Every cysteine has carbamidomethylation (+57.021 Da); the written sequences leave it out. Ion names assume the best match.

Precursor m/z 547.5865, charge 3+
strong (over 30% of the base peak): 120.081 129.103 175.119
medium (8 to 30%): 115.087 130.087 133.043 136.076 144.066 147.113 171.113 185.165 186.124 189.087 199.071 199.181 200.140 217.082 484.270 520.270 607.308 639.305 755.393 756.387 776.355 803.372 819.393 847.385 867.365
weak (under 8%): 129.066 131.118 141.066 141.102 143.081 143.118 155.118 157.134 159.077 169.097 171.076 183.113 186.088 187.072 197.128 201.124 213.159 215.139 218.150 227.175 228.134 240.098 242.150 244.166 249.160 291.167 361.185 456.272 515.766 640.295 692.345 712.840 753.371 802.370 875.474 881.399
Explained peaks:
mz,ion
147.113,y1 +K
218.150,y2 +A
607.308,y5 +ELM[Oxidation]
819.393,y7 +PD
639.305,y12(2+)
712.840,y13(2+) +F
217.082,b2 +DT
129.103,y1-H2O
130.087,y1-NH3
200.140,y2-H2O
201.124,y2-NH3
755.393,y7-CH4SO
802.370,y7-NH3
199.071,b2-H2O
189.087,a2
120.081,immonium F
Best match: DTFGESGKPDELM[Oxidation]AK
Probability: 90%
Mass error: -1.4 ppm | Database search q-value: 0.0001 | Observed mass: 1639.738 Da

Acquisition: The sample was obtained from Moorella thermoacetica ATCC 39073. Sample conditions: strain: ATCC 39073; material: spores; treatment: sporulation at 55 °C; medium: meat liver agar; extract: total spore protein extract. Digestion protease: trypsin. Instrument: Exactive Plus, HCD.